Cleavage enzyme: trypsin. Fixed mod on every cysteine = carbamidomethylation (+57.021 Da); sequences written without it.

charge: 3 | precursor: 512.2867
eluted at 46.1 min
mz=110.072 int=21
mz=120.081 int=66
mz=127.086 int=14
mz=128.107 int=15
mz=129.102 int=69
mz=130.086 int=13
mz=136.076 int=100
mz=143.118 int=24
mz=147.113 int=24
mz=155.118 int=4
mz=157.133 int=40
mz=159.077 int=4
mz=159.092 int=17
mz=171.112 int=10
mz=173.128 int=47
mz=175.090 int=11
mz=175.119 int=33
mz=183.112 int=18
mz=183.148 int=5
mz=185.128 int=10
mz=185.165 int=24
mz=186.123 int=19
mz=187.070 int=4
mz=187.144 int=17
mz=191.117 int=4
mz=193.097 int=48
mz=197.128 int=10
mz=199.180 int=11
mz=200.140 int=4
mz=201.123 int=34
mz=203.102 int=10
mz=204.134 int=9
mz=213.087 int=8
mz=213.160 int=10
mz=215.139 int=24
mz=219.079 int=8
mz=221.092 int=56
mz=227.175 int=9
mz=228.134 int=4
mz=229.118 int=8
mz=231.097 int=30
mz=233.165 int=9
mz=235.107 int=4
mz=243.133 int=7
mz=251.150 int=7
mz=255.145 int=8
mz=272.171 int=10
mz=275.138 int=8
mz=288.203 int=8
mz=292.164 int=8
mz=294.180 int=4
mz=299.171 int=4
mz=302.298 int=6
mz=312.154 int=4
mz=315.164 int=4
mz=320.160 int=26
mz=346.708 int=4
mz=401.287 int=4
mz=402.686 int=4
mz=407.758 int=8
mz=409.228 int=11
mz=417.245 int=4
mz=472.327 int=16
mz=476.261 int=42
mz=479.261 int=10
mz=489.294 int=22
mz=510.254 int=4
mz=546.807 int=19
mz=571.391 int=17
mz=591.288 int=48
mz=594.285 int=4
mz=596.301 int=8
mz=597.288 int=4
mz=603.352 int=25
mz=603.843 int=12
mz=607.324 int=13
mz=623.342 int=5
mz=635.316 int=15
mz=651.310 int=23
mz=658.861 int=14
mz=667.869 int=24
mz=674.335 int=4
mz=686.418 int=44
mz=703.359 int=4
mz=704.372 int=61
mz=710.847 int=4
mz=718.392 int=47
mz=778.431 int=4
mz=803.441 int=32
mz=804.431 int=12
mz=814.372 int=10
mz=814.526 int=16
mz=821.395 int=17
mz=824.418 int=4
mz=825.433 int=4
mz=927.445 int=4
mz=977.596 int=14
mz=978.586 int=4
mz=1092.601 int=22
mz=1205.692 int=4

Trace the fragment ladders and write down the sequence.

With a charge of 3+, the precursor at m/z 512.2867 amounts to 1533.838 Da as a neutral molecule.

y series from the C-terminal end, starting value H2O + H+ (19.018):
y1 175.119: +156.101 = R
y2 288.203: +113.084 = L/I
y3 401.287: +113.084 = L/I
y4 472.327: +71.040 = A
y5 571.391: +99.064 = V
y6 686.418: +115.027 = D
y7 814.526: +128.108 = K
y9 1092.601: +278.075 = a gap, perhaps D + Y, or M + M(+15.99)
y10 1205.692: +113.091 = L/I
From the last y ion to the intact peptide (MH+): 329.15 = a stretch of undetermined residues

Reading, N- to C-terminus: <329.15>L<278.075>KDVALLR (unresolved stretches are given as masses). Mass does not tell L from I, so L stands for either.

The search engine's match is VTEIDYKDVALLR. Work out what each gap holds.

Gap 329.15 -> VTE (329.159)
Gap 278.075 -> DY (278.090)
The peptide's calculated mass is 1533.840 Da.

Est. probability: 99%
Labelled peaks: 136.076 immonium Y | 173.128 a2 | 175.119 y1 | 183.112 b2-H2O | 201.123 b2 | 288.203 y2 | 312.154 b3-H2O | 401.287 y3 | 407.758 y7 2+ | 472.327 y4 | 479.261 y12 3+ | 489.294 y8 2+ | 546.807 y9 2+ | 571.391 y5 | 603.352 y10 2+ | 658.861 y11-H2O 2+ | 667.869 y11 2+ | 686.418 y6 | 718.392 y12 2+ | 814.526 y7 | 1092.601 y9 | 1205.692 y10